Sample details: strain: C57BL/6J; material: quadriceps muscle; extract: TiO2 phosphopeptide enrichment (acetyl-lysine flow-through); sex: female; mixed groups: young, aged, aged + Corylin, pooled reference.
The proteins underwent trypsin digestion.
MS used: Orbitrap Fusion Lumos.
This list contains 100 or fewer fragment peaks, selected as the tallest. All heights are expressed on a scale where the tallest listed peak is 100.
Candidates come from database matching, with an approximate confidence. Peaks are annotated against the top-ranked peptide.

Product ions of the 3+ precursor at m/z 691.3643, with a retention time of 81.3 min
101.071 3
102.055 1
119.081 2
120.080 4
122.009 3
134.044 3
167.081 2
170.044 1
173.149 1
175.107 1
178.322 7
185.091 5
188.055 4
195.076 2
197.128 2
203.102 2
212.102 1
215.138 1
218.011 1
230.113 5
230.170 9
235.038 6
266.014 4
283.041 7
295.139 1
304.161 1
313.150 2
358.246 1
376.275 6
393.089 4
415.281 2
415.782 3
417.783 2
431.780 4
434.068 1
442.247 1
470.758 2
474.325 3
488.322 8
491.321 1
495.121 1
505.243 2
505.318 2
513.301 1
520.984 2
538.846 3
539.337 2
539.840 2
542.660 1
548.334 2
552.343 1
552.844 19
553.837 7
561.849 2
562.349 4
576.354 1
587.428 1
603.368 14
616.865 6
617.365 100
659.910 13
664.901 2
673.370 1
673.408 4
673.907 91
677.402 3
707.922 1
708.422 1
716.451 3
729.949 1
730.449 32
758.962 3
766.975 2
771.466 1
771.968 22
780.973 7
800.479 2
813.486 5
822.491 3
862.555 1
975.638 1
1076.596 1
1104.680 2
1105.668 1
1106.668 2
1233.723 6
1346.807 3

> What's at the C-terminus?
The residue is aspartate (D).

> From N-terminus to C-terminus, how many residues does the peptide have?
13 residues.

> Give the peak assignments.
y1 = 134.04, y2 = 283.04, b1 = 587.43, b2^2 = 358.25, b3 = 862.56, b3^2 = 431.78, b4 = 975.64, b4^2 = 488.32, b5 = 1104.68, b5^2 = 552.84, b6 = 1233.72, b6^2 = 617.37, b7 = 1346.81, b7^2 = 673.91, b8^2 = 730.45, b9^2 = 780.97, y3-H2O = 393.09, y4-NH3 = 495.12, b7-H2O^2 = 664.90, b9-H2O^2 = 771.97, b10-H2O^2 = 822.49, int. TT-CO = 175.11, int. TT-H2O = 185.09, int. LT-H2O = 197.13, int. TT = 203.10, int. TQ-H2O = 212.10, int. LT = 215.14, int. TQ = 230.11, immonium Q = 101.07, immonium E = 102.06, immonium F = 120.08, intact tag = 230.17

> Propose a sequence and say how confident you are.
(+229.16)-K(+229.16)QFLEELLTTQC(+45.99)D 99%

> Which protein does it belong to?
Myosin regulatory light chain 11 (Myl11, P97457), residues 117 to 129 (not unique: other genes encoding it, 1).

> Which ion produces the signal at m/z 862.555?
The peak at m/z 862.555 belongs to b3, i.e. the first 3 residues (KQF), charge 1+.

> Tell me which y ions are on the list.
y1 and y2.

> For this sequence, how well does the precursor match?
The calculated m/z is 691.3651, so the error is -1.2 ppm.